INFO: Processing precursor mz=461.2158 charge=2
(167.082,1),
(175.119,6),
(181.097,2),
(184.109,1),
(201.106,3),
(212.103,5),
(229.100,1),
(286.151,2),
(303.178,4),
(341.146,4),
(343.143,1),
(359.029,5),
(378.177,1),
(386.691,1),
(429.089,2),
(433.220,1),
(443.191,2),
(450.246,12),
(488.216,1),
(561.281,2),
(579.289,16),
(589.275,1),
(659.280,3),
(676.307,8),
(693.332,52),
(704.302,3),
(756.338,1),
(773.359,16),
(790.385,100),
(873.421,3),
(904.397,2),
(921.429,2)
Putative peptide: MPNEFQR
Assignment confidence: 0.99
Precursor mass error: -0.4 ppm; Explained intensity: 90%; Bonds covered: 6 of 6; Precursor neutral mass: 920.417 Da
Fragment matches: y1 175.119, y2 303.178, y3 450.246, y4 579.289, y5 693.332, y6 790.385, b2 229.100, b3 343.143, y2-NH3 286.151, y3-NH3 433.220, y4-H2O 561.281, y5-NH3 676.307, y6-NH3 773.359, y6-H2O^2 386.691, a2 201.106, precursor 921.429, internal PN-CO 184.109, internal PN 212.103, internal PNE 341.146, internal PNEF 488.216

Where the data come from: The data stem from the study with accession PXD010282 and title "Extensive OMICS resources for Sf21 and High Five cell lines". Organisms in this study: Spodoptera frugiperda and Trichoplusia ni. The sample: strain: High Five; material: cells; extract: tryptic peptides, high pH reversed-phase prefractionated; method: MaxQuant Andromeda peak list, HCD FTMS. Proteins were proteolysed with trypsin. Note that fragments of known charge are reported as if singly charged.